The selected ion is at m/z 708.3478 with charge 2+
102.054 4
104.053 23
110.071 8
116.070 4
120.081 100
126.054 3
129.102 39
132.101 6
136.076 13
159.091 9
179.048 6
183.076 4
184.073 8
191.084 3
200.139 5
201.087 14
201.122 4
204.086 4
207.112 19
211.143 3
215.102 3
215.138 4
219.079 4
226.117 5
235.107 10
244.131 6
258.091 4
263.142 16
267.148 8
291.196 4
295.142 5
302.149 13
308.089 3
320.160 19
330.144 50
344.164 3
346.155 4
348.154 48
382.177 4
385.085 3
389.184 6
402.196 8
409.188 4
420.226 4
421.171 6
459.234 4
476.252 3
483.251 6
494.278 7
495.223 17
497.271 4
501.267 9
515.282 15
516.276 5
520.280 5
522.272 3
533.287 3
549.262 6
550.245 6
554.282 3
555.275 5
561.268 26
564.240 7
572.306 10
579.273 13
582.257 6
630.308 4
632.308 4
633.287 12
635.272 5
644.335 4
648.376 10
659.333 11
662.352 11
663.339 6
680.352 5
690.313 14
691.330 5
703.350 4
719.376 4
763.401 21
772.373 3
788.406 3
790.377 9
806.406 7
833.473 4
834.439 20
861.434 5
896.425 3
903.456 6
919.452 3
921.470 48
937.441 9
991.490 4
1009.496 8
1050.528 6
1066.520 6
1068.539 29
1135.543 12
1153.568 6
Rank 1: (+42.01)-ASFFSADKIGSML [0.99]
Calculated mass: 1414.6803 Da; Share of listed intensity explained: 57%; Taxon: Diaphorina citri; Precursor neutral mass: 1414.681 Da; Stretches of unproven order: A1-S2
Ion assignments: 104.053 is immonium M | 120.081 is immonium F | 132.101 is y1 | 183.076 is b2-H2O | 191.084 is int. SM-CO | 201.087 is b2 | 207.112 is int. SF-CO | 219.079 is int. SM | 235.107 is int. SF | 244.131 is int. DK | 263.142 is y2 | 267.148 is int. FF-CO | 295.142 is int. FF | 320.160 is a3 | 330.144 is b3-H2O | 348.154 is b3 | 382.177 is int. SFF | 389.184 is y4-H2O | 402.196 is int. SADK | 421.171 is int. FSAD | 495.223 is b4 | 520.280 is y5 | 564.240 is b5-H2O | 582.257 is b5 | 648.376 is y6 | 763.401 is y7 | 834.439 is y8 | 903.456 is y9-H2O | 921.470 is y9 | 991.490 is b9-H2O | 1009.496 is b9 | 1050.528 is y10-H2O | 1066.520 is b10 | 1068.539 is y10 | 1135.543 is b11-H2O

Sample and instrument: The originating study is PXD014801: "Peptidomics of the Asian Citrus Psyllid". Derived from Diaphorina citri. The peptides under study were measured in the absence of a protease digestion step. Data were collected on Orbitrap Fusion Lumos.